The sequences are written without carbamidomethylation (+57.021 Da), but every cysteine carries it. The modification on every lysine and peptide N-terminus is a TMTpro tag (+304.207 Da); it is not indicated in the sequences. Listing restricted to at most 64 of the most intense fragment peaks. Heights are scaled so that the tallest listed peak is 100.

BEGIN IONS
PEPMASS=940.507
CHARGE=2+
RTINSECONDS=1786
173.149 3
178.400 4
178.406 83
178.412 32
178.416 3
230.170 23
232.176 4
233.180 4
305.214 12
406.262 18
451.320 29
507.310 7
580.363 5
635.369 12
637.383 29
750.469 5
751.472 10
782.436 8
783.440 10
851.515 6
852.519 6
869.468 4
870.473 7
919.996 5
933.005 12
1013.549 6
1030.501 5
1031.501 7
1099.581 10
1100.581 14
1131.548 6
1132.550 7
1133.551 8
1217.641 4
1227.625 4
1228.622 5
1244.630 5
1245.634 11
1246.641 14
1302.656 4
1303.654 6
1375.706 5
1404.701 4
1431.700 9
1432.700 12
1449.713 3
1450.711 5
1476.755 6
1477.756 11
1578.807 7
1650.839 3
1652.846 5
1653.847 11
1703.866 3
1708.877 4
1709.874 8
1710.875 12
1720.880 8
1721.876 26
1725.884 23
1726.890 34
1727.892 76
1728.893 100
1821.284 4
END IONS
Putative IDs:
  TTQFSCTLGEK - confident, 99%
Chemical formula: C69[13C]14H136N16[15N]4O26S | Calculated mass: 1879.0006 Da | Intensity explained: 18% | Source protein: Fatty acid-binding protein 5 (FABP5, Q01469) | Location: 62-72 | Protein's organism: Homo sapiens | Measured neutral mass: 1878.999 Da | Order not fixed by the main ion series: none
Explained peaks: 451.320 y1, 580.363 y2, 637.383 y3, 750.469 y4, 851.515 y5, 406.262 b1, 507.310 b2, 635.369 b3, 782.436 b4, 869.468 b5, 1227.625 y8-H2O, 1228.622 y8-NH3, 305.214 tag ion, 852.519 y5 13C

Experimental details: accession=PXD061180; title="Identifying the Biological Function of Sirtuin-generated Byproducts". Sample organism: Homo sapiens. Experimental condition: strain: HCT116; material: cell lysate; extract: soluble fraction after 48-58 °C heat gradient; multiplexed treatments: water control, O-acetyl-ADP-ribose, ADP-ribose, nicotinamide, NAD, AMP (1 mM each). The protease used was trypsin. The mass spectrometer used was Orbitrap Fusion Lumos, with HCD as the fragmentation method.